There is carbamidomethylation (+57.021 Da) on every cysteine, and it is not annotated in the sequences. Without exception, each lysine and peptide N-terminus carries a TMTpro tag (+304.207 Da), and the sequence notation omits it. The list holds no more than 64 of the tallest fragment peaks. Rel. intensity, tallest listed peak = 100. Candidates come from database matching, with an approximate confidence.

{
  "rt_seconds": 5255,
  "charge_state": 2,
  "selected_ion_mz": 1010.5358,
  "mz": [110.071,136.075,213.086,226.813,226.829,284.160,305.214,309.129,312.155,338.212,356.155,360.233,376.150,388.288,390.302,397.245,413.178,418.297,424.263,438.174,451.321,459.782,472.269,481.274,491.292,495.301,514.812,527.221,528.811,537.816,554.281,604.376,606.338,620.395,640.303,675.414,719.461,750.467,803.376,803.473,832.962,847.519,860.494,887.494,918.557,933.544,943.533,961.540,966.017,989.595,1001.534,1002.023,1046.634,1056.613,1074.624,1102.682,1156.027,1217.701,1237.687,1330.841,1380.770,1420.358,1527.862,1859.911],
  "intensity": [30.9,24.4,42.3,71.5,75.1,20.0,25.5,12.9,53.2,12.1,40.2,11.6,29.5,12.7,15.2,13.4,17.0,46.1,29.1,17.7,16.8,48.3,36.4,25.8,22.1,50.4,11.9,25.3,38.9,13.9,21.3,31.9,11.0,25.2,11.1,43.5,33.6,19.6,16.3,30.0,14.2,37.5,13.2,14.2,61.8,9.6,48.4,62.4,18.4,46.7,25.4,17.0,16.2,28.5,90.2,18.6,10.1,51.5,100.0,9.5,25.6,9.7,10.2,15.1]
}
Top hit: ITTVQAAIDYINGHQ[+0.9840]A (confident)
Modifications: deamidation on Q15
Monoisotopic mass: 2019.0598 Da
Precursor error: -1.3 ppm
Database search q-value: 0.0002
Fragment ions:
356.155 → y3
413.178 → y4
527.221 → y5
640.303 → y6
803.376 → y7
418.297 → b1
620.395 → b3
719.461 → b4
847.519 → b5
918.557 → b6
989.595 → b7
1102.682 → b8
1217.701 → b9
1380.770 → b10
966.017 → b15 2+
390.302 → a1
1001.534 → prec-H2O 2+
1002.023 → prec-NH3 2+
309.129 → int(NGH)
438.174 → int(NGHQ[+0.9840])
110.071 → H immonium
136.075 → Y immonium
305.214 → cleaved tag

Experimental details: Enzymatic digestion was performed using trypsin. Tandem mass spectra were obtained on Orbitrap Fusion Lumos.